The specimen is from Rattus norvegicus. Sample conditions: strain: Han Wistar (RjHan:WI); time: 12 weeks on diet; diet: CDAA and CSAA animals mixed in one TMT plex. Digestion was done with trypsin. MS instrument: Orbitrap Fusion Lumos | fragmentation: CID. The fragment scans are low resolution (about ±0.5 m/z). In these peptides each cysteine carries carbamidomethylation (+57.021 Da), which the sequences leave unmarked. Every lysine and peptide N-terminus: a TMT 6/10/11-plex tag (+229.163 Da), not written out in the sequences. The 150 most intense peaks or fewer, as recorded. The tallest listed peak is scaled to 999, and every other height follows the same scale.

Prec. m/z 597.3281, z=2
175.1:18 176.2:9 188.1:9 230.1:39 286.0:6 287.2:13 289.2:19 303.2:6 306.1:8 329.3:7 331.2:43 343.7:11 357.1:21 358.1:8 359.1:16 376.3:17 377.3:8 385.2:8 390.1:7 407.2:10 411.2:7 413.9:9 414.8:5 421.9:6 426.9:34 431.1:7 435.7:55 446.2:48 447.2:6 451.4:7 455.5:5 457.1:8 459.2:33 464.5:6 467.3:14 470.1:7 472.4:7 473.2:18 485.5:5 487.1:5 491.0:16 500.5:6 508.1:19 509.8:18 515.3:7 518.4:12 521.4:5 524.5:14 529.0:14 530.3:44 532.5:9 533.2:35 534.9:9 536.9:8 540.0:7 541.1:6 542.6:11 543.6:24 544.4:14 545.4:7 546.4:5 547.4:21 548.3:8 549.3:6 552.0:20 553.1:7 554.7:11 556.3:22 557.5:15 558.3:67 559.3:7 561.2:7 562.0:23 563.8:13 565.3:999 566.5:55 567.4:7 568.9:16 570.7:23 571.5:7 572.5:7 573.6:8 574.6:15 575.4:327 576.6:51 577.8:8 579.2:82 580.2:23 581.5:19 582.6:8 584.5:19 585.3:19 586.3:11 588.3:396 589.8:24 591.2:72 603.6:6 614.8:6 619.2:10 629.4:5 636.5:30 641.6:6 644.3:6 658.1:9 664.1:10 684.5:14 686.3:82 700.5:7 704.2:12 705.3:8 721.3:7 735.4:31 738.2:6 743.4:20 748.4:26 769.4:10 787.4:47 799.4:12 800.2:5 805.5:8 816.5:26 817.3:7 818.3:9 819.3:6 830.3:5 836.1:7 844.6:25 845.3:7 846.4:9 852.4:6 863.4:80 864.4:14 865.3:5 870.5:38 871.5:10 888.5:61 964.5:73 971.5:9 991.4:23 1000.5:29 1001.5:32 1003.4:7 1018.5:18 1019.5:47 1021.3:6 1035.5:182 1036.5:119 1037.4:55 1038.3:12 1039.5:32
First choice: TQVQTTMR
Certainty: high, 99%
Mods: only the fixed ones; Elemental formula: C46[13C]4H89N14[15N]O16S; Explained intensity: 22%; Backbone bonds with an ion: 7 of 7; Source protein: Dynactin subunit 2 (Dctn2, Q6AYH5); Termini: one end was not made by the enzyme; Order not fixed by the main ion series: none
Ion assignments: 331.2: b1, 459.2: b2, 530.3: a3, 558.3: b3, 559.3: b3 13C, 588.3: prec-18(2+), 686.3: b4, 735.4: y6, 787.4: b5, 863.4: y7, 864.4: y7 13C, 870.5: b6-18, 888.5: b6, 1001.5: b7-18, 1019.5: b7